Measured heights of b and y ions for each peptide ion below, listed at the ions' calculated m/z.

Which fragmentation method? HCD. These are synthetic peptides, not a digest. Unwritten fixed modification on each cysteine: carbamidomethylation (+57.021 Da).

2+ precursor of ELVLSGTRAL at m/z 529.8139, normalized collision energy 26
[132.102,1] = y1
[203.139,2] = y2
[243.134,49] = b2
[342.202,29] = b3
[359.216,5] = y7 2+
[408.751,3] = y8 2+
[455.286,4] = b4
[460.288,4] = y4
[517.309,42] = y5
[542.318,2] = b5
[604.341,100] = y6
[717.425,77] = y7
[816.494,33] = y8
[856.489,1] = b8

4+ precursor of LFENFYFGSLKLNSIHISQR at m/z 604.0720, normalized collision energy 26
[261.160,31] = b2
[320.680,7] = y5 2+
[390.210,10] = y3
[503.294,10] = y4
[533.970,10] = y14 3+
[534.301,14] = y9 2+
[588.325,24] = y15 3+
[598.349,7] = y10 2+
[637.348,17] = y16 3+
[640.353,10] = y5
[675.359,34] = b17 3+
[698.407,7] = y12 2+
[718.376,100] = y18 3+
[726.918,28] = y13 2+
[767.399,38] = y19 3+
[800.452,34] = y14 2+
[881.984,28] = y15 2+
[955.518,10] = y16 2+
[1012.539,3] = y17 2+

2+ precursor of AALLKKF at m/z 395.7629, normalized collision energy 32
[143.081,47] = b2
[166.086,44] = y1
[256.166,31] = b3
[268.184,5] = y4 2+
[294.181,100] = y2
[324.726,37] = y5 2+
[360.244,33] = y6 2+
[422.276,59] = y3
[535.360,57] = y4
[648.444,30] = y5
[719.481,11] = y6

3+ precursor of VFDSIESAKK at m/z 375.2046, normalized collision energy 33
[147.113,41] = y1
[247.144,20] = b2
[275.208,52] = y2
[338.205,6] = y6 2+
[346.245,23] = y3
[362.171,12] = b3
[381.721,6] = y7 2+
[433.277,80] = y4
[439.235,5] = y8 2+
[449.203,6] = b4
[512.769,2] = y9 2+
[562.320,100] = y5
[675.404,30] = y6
[762.436,46] = y7
[877.463,30] = y8

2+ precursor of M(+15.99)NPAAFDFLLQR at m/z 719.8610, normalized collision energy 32
[175.119,14] = y1
[262.086,72] = b2
[303.178,11] = y2
[359.138,14] = b3
[416.262,16] = y3
[430.175,15] = b4
[501.213,5] = b5
[529.346,11] = y4
[589.322,30] = y10 2+
[648.281,1] = b6
[676.414,50] = y5
[791.441,36] = y6
[938.509,58] = y7
[1009.547,61] = y8
[1080.584,37] = y9
[1177.636,100] = y10
[1291.679,4] = y11

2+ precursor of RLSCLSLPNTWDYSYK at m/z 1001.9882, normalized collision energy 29
[147.113,19] = y1
[270.192,2] = b2
[310.176,35] = y2
[397.208,38] = y3
[560.271,47] = y4
[571.803,7] = b10 2+
[630.339,13] = b5
[675.298,20] = y5
[717.371,16] = b6
[722.356,5] = b12 2+
[803.888,3] = b13 2+
[830.455,100] = b7
[861.378,10] = y6
[927.508,3] = b8
[962.425,6] = y7
[1041.551,12] = b9
[1076.468,3] = y8
[1142.599,20] = b10
[1173.521,41] = y9
[1286.605,3] = y10
[1328.678,11] = b11
[1373.637,4] = y11
[1443.705,56] = b12
[1606.768,15] = b13
[1693.800,14] = b14
[1856.864,6] = b15

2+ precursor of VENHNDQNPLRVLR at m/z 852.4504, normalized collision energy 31
[175.119,50] = y1
[229.118,2] = b2
[288.203,8] = y2
[387.271,10] = y3
[480.220,12] = b4
[498.309,30] = y8 2+
[543.373,3] = y4
[555.823,2] = y9 2+
[594.263,10] = b5
[612.844,6] = y10 2+
[659.318,9] = b11 2+
[681.373,19] = y11 2+
[708.853,11] = b12 2+
[709.290,93] = b6
[738.395,100] = y12 2+
[753.509,10] = y6
[765.395,13] = b13 2+
[802.916,6] = y13 2+
[837.349,6] = b7
[867.552,5] = y7
[951.391,13] = b8
[995.611,89] = y8
[1110.638,6] = y9
[1224.681,3] = y10
[1317.629,7] = b11
[1416.698,4] = b12
[1529.782,25] = b13

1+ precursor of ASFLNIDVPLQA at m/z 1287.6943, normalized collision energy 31
[218.114,35] = y2
[306.145,21] = b3
[331.198,7] = y3
[419.229,20] = b4
[428.250,100] = y4
[527.319,17] = y5
[533.272,30] = b5
[646.356,33] = b6
[761.383,30] = b7
[860.451,22] = b8

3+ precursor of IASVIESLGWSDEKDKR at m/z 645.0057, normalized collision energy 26
[175.119,7] = y1
[185.128,34] = b2
[272.160,8] = b3
[303.214,18] = y2
[371.229,8] = b4
[418.241,2] = y3
[532.262,5] = y8 2+
[560.773,6] = y9 2+
[617.315,6] = y10 2+
[660.831,16] = y11 2+
[725.352,33] = y12 2+
[781.894,65] = y13 2+
[790.405,2] = y6
[831.428,16] = y14 2+
[874.944,100] = y15 2+
[910.463,37] = y16 2+
[1063.517,2] = y8
[1120.538,5] = y9

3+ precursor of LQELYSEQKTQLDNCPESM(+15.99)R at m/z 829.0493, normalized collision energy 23
[242.150,64] = b2
[318.145,7] = y5 2+
[322.154,7] = y2
[371.193,39] = b3
[484.277,25] = b4
[512.695,7] = y8 2+
[569.237,11] = y9 2+
[635.282,43] = y5
[647.340,7] = b5
[811.867,11] = y13 2+
[876.388,11] = y14 2+
[909.355,18] = y7
[919.904,79] = y15 2+
[925.933,21] = b15 2+
[1001.436,100] = y16 2+
[1024.382,21] = y8
[1057.978,46] = y17 2+
[1122.499,96] = y18 2+
[1137.466,11] = y9

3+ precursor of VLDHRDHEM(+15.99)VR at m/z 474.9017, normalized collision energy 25
[175.119,4] = y1
[213.160,12] = b2
[328.187,6] = b3
[344.166,3] = y5 2+
[368.690,5] = b6 2+
[421.223,4] = y3
[437.220,6] = b7 2+
[479.730,4] = y7 2+
[501.741,4] = b8 2+
[548.259,49] = y8 2+
[550.265,7] = y4
[605.773,100] = y9 2+
[662.315,35] = y10 2+
[687.324,4] = y5
[736.374,3] = b6

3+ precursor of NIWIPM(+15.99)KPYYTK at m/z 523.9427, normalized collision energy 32
[147.113,5] = y1
[228.134,12] = b2
[248.160,5] = y2
[336.174,1] = y5 2+
[411.224,2] = y3
[414.214,3] = b3
[473.739,3] = y7 2+
[522.265,100] = y8 2+
[574.287,1] = y4
[578.807,11] = y9 2+
[671.340,17] = y5
[671.847,4] = y10 2+
[799.435,7] = y6
[946.470,2] = y7
[1043.523,28] = y8

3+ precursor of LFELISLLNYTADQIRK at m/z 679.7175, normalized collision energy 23
[261.160,25] = b2
[390.202,16] = b3
[503.286,11] = b4
[544.357,2] = y4
[554.791,3] = y9 2+
[611.333,9] = y10 2+
[616.370,3] = b5
[667.875,9] = y11 2+
[703.403,2] = b6
[711.391,50] = y12 2+
[730.421,1] = y6
[767.933,49] = y13 2+
[824.475,35] = y14 2+
[831.468,2] = y7
[888.996,100] = y15 2+
[962.531,15] = y16 2+
[1108.575,2] = y9
[1221.659,1] = y10

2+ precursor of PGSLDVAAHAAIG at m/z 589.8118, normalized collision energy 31
[155.081,14] = b2
[189.123,7] = y2
[242.114,14] = b3
[355.198,6] = b4
[424.717,36] = b9 2+
[460.235,65] = b10 2+
[468.257,6] = y5
[470.225,13] = b5
[495.754,100] = b11 2+
[539.294,4] = y6
[552.296,20] = b12 2+
[569.293,4] = b6
[610.331,5] = y7
[640.330,3] = b7
[709.399,8] = y8
[711.367,9] = b8
[824.426,8] = y9
[848.426,4] = b9
[990.500,13] = b11
[1024.542,5] = y11
[1081.564,7] = y12